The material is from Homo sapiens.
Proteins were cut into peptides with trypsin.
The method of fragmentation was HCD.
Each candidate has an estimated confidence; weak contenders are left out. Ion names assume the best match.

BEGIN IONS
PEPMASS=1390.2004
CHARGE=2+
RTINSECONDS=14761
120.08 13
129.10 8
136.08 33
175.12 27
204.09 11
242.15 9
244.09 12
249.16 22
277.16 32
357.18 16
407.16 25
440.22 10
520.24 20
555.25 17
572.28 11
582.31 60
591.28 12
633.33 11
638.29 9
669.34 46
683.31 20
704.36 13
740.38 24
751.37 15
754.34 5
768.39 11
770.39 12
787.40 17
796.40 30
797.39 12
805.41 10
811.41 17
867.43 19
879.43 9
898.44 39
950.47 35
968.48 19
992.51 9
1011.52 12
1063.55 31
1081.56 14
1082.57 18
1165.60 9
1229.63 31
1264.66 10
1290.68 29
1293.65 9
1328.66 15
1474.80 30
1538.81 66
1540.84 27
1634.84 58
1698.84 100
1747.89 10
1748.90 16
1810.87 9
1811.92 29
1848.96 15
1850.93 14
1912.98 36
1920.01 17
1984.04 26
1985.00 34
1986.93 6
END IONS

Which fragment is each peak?
y1 +R (175.12) | y4 +PFY (582.31) | y5 +S (669.34) | y6 +A (740.38) | y7 +A (811.41) | y8 +S (898.44) | y9 +L (1011.52) | y10 +A (1082.57) | y12 +VM(ox) (1328.66) | y14 +PI (1538.81) | y15 +C(cam) (1698.84) | y16 +I (1811.92) | y17 +T (1912.98) | y18++ +A (992.51) | b2 +YL (277.16) | b3 +Y (440.22) | b4 +D (555.25) | b5 +Q (683.31) | b6 +L (796.40) | b7 +A (867.43) | b8 +T (968.48) | b9 +I (1081.56) | y14-CH4SO (1474.80) | y15-CH4SO (1634.84) | y18-CH4SO (1920.01) | b8-H2O (950.47) | b9-H2O (1063.55) | a2 (249.16) | a6 (768.39) | internal QL (242.15) | internal DQ (244.09) | internal DQL (357.18) | internal YDQ (407.16) | internal LYDQ (520.24) | immonium F (120.08) | immonium Y (136.08)

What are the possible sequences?
YLYDQLATIC(cam)PIVM(ox)ALSAASPFYR (confidence 0.99)

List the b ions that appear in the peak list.
b2, b3, b4, b5, b6, b7, b8 and b9.